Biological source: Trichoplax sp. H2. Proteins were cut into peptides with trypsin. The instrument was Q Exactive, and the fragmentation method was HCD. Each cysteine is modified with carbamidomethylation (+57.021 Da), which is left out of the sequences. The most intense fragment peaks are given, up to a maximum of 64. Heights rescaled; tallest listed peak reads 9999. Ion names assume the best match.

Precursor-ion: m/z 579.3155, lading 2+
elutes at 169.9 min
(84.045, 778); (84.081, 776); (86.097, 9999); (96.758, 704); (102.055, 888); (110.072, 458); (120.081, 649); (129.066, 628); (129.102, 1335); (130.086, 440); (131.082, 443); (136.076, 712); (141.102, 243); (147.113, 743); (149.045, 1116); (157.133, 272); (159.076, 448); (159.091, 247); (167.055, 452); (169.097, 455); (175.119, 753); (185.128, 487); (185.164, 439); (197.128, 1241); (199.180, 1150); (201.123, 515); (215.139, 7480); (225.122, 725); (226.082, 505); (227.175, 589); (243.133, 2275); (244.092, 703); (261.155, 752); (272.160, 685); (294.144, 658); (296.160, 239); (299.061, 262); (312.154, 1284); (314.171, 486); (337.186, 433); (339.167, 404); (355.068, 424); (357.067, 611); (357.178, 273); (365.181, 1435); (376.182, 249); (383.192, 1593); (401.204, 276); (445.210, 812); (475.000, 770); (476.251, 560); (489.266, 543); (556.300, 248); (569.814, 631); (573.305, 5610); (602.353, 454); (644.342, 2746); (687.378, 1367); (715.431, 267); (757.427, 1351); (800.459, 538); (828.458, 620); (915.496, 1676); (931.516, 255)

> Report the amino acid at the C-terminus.
Lysine (K)

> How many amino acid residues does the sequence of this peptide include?
11 residues.

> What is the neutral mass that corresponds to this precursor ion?
1156.616 Da, the result of (m/z minus 1.00728) times 2.

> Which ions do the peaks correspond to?
147.11 → y1
476.25 → y4
573.31 → y5
644.34 → y6
757.43 → y7
828.46 → y8
915.50 → y9
243.13 → b2
401.20 → b4
129.10 → y1-18
130.09 → y1-17
225.12 → b2-18
312.15 → b3-18
383.19 → b4-18
102.06 → a1
215.14 → a2
131.08 → int. SA-28
141.10 → int. AP-28
157.13 → int. AL-28
159.08 → int. SA
169.10 → int. AP
185.13 → int. AL
201.12 → int. IS
272.16 → int. ISA
296.16 → int. PPT
84.05 → imm. E-18
84.08 → imm. K-17
86.10 → imm. L/I

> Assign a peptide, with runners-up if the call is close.
1) EISALAPPTMK: 0.99

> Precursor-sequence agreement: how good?
With a calculated m/z of 579.3154, the error comes to +0.2 ppm.